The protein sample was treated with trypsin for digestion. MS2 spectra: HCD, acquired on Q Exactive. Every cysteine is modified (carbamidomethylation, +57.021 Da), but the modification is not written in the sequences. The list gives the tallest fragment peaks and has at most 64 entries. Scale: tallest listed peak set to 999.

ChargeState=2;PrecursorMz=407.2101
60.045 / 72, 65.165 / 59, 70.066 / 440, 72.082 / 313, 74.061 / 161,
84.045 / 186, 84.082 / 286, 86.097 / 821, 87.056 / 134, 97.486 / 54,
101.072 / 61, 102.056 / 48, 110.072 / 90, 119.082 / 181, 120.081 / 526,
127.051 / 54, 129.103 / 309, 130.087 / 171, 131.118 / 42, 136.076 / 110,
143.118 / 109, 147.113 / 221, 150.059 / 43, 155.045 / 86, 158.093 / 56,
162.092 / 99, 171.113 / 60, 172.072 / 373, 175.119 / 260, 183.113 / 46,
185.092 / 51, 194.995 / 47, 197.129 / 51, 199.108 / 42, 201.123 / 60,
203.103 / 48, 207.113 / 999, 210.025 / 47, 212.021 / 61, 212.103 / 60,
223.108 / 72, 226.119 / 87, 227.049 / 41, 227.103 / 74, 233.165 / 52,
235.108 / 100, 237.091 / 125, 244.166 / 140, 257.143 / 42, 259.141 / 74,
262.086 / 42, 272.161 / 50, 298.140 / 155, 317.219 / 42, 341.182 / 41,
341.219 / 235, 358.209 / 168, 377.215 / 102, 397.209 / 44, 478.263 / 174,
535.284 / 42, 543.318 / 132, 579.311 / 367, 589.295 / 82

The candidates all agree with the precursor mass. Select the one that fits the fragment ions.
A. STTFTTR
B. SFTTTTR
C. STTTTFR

Answer: B
Tally of matched b and y ions: 2 for A, 5 for B and 1 for C.

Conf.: 90%
Marked peaks: a1+ (60.045), imm(T) (74.061), imm(F) (120.081), y1-NH3+ (158.093), y1+ (175.119), a2+ (207.113), b2+ (235.108), y2-NH3+ (259.141), y3+ (377.215), y4+ (478.263), y5+ (579.311)